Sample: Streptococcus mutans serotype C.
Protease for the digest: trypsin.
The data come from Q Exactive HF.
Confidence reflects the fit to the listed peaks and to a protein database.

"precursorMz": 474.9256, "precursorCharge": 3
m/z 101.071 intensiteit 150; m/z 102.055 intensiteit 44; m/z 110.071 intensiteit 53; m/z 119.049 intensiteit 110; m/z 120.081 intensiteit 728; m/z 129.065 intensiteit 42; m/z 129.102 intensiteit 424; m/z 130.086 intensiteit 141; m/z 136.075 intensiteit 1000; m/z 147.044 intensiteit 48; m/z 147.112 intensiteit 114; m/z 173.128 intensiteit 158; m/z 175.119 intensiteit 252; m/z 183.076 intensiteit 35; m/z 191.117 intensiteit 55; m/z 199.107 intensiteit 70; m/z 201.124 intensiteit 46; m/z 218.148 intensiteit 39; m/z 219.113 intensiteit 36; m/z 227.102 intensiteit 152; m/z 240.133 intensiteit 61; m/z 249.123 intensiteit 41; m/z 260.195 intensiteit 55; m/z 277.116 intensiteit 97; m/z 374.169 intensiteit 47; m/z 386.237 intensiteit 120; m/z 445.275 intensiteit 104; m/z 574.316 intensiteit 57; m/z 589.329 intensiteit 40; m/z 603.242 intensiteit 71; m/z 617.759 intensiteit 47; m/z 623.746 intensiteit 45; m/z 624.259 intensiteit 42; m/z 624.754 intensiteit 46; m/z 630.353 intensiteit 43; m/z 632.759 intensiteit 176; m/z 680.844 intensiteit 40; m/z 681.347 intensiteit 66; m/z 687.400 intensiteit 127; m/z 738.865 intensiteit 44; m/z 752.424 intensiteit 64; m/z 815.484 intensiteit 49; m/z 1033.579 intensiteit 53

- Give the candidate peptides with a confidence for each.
  #1 YPEFAKLEGQLK [firm]

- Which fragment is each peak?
  101.071 → immonium Q
102.055 → immonium E
120.081 → immonium F
129.102 → y1-18
130.086 → y1-17
136.075 → immonium Y
147.112 → y1
191.117 → int(FA-28)
199.107 → int(PE-28)
219.113 → int(FA)
227.102 → int(PE)
249.123 → int(EF-28)
260.195 → y2
277.116 → int(EF)
374.169 → int(PEF)
445.275 → y4
574.316 → y5
630.353 → y11^2
687.400 → y6

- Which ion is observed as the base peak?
  Assignment for m/z 136.075: immonium Y, i.e. the immonium ion of tyrosine.